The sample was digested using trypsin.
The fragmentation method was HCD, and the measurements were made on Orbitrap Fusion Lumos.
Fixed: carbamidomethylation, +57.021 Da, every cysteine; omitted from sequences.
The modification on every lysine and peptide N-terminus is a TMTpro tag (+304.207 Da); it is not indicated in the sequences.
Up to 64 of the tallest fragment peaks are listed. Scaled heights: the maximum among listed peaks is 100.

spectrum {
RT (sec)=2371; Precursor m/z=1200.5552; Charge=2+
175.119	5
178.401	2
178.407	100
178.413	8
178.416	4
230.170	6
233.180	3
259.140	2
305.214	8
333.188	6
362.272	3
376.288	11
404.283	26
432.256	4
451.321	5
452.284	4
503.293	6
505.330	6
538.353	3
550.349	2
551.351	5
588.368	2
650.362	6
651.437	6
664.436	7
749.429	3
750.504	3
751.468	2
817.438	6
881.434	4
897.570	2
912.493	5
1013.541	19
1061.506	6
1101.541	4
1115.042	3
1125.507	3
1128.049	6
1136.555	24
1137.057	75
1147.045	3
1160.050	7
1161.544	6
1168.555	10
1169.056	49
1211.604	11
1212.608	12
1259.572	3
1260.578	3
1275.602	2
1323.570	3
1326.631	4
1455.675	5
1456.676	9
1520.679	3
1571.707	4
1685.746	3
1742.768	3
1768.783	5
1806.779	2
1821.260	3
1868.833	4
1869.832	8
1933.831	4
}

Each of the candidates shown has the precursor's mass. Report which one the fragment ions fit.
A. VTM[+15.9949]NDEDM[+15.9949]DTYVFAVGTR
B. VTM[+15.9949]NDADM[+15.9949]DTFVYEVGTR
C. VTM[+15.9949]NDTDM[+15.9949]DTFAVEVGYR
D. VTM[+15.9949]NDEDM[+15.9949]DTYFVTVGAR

Candidate A, VTM[+15.9949]NDEDM[+15.9949]DTYVFAVGTR. Ion types: b and y; matched: 13 for A, 6 for B, 4 for C and 10 for D.

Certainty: 99%
Peaks accounted for: 175.119 (y1), 259.140 (y2-NH3), 305.214 (cleaved tag), 333.188 (y3), 376.288 (a1), 404.283 (b1), 432.256 (y4), 503.293 (y5), 505.330 (b2), 588.368 (b3-CH4SO), 650.362 (y6), 749.429 (y7), 817.438 (b5-CH4SO), 881.434 (b5), 912.493 (y8), 1013.541 (y9), 1061.506 (b7-CH4SO), 1125.507 (b7), 1168.555 (precursor-CH4SO++), 1211.604 (y11-CH4SO), 1212.608 (y11-CH4SO isotope), 1275.602 (y11), 1323.570 (b9-CH4SO), 1326.631 (y12-CH4SO), 1455.675 (y13-CH4SO), 1456.676 (y13-CH4SO isotope)